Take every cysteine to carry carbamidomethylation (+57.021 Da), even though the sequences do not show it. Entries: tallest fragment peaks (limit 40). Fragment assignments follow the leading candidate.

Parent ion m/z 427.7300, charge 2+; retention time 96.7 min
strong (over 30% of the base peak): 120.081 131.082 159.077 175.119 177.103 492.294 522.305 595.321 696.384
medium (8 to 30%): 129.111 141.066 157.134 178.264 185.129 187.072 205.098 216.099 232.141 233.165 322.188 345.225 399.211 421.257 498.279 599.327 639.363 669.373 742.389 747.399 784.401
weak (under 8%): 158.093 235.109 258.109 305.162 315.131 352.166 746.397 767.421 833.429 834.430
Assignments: {"y1": 175.119, "y2": 232.141, "y3": 345.225, "y4": 492.294, "y5": 639.363, "y6": 696.384, "y7": 767.421, "b2": 159.077, "b3": 216.099, "y1-NH3": 158.093, "b2-H2O": 141.066, "a2": 131.082, "int GF-CO": 177.103, "int GF": 205.098, "int GFF": 352.166, "imm. F": 120.081}
ID: SAGFFLGR 0.99
Chemical formula: C40H59N11O10; Theoretical neutral mass: 853.4446 Da; Precursor error: +0.9 ppm; Explained intensity: 61%; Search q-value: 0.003; Organism: Rhizobium etli; Neutral mass: 853.445 Da; Residues whose order the peaks leave open: none

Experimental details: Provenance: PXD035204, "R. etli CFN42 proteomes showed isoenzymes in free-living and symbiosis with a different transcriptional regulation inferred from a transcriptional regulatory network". The analysed material came from Rhizobium etli CFN 42. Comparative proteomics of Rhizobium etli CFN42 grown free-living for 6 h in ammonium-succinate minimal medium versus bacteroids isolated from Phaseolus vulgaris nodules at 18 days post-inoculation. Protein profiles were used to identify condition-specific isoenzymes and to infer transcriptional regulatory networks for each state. Conditions of this sample: strain: CFN42; material: free-living cells; setting: free-living culture; time: 6 h growth; medium: minimal medium with ammonium chloride and succinate. Proteolytic enzyme: trypsin. Run on LTQ, fragmented with HCD.